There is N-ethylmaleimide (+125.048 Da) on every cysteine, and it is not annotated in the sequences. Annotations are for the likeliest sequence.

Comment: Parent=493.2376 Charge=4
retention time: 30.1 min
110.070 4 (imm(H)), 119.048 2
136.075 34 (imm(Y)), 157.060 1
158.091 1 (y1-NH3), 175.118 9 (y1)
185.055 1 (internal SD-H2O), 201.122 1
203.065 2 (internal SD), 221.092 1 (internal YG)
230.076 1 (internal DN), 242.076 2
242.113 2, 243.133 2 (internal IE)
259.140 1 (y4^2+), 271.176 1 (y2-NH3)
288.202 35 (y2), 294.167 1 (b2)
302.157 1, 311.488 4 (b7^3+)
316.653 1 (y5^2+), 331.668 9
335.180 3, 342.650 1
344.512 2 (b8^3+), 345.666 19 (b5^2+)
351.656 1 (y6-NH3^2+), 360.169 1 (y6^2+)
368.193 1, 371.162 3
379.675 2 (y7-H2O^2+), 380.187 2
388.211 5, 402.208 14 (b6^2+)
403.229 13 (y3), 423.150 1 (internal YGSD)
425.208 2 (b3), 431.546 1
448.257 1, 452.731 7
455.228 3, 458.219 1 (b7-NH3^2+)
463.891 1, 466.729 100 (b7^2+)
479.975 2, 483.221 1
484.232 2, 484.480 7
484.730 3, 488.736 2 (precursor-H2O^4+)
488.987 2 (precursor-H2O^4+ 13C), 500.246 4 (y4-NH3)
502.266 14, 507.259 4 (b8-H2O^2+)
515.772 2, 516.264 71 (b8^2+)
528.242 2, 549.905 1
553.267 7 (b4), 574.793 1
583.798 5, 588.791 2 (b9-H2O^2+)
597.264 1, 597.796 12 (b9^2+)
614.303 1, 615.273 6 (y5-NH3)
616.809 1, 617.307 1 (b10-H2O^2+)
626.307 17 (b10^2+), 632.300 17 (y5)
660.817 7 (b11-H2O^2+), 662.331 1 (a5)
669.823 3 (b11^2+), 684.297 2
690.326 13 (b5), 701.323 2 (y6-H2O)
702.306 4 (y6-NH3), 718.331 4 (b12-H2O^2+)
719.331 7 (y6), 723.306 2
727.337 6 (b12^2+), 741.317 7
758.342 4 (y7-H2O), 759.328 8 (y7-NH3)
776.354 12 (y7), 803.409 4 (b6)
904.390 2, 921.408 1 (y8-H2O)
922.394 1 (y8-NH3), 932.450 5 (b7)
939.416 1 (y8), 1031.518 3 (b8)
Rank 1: RHMQHIEVYGSDNDLR (very high)
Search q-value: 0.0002; Precursor neutral mass: 1968.921 Da; Order not shown by the fragments: R1-H2

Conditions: Organisms in this study: Yarrowia lipolytica and Rhodotorula toruloides. The protein sample was treated with trypsin for digestion. The spectra were recorded with HCD fragmentation.